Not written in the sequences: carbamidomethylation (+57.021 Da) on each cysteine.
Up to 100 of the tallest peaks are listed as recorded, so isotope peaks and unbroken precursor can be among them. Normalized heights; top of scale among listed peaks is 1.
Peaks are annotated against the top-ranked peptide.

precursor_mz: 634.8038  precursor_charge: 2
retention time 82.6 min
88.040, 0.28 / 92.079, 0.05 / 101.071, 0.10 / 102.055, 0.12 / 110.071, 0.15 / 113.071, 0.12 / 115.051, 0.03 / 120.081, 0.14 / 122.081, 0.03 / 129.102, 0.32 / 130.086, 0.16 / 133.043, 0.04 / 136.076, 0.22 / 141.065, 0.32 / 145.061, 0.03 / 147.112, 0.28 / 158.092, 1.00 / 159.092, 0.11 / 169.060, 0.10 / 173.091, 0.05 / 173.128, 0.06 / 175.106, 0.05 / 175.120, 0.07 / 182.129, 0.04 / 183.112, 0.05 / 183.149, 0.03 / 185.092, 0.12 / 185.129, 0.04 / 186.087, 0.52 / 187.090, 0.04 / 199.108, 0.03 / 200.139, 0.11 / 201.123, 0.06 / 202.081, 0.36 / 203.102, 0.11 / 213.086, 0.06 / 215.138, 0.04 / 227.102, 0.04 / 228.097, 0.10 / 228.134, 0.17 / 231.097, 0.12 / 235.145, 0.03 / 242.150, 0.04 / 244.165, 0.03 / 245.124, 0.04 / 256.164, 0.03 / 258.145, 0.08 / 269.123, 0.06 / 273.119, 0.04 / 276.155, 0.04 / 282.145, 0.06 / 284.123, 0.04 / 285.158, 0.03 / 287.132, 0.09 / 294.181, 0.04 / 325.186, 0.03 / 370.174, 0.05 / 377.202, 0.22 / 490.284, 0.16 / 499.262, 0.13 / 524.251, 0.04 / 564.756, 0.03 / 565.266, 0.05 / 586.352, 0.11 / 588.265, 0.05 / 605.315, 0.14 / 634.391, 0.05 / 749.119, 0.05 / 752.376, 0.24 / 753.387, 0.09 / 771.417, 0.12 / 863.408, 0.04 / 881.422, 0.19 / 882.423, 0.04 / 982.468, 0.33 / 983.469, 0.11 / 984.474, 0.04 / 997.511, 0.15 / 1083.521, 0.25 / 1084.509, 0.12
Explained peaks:
| m/z | ion |
|---|---|
| 147.112 | y1+ +K |
| 276.155 | y2+ +E |
| 377.202 | y3+ +T |
| 490.284 | y4+ +L |
| 605.315 | y5+ +D |
| 752.376 | y6+ +F |
| 881.422 | y7+ +E |
| 982.468 | y8+ +T |
| 1083.521 | y9+ +T |
| 186.087 | b2+ +NA |
| 287.132 | b3+ +T |
| 129.102 | y1-H2O+ |
| 130.086 | y1-NH3+ |
| 258.145 | y2-H2O+ |
| 863.408 | y7-H2O+ |
| 169.060 | b2-NH3+ |
| 269.123 | b3-H2O+ |
| 370.174 | b4-H2O+ |
| 158.092 | a2+ |
| 173.091 | internal AT |
| 175.106 | internal TT-CO |
| 185.092 | internal TT-H2O |
| 203.102 | internal TT |
| 213.086 | internal TE-H2O |
| 215.138 | internal LT |
| 231.097 | internal TE |
| 88.040 | immonium D |
| 102.055 | immonium E |
| 120.081 | immonium F |
| 187.090 | b2+ 13C |
| 882.423 | y7+ 13C |
| 983.469 | y8+ 13C |
| 984.474 | y8+ 13C2 |
Suggested sequence: NATTEFDLTEK [0.99]
PTMs: none
Formula: C54H85N13O22
Theoretical neutral mass: 1267.5932 Da
Error: -0.1 ppm
Intensity explained: 60%
Order not shown by the fragments: N1-A2

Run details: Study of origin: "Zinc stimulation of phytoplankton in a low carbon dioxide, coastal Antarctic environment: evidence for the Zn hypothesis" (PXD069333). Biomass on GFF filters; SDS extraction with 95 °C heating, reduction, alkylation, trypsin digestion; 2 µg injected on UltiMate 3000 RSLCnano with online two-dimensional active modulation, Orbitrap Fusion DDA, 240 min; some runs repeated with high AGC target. The peptides result from digestion with trypsin. MS/MS acquired on Orbitrap Fusion.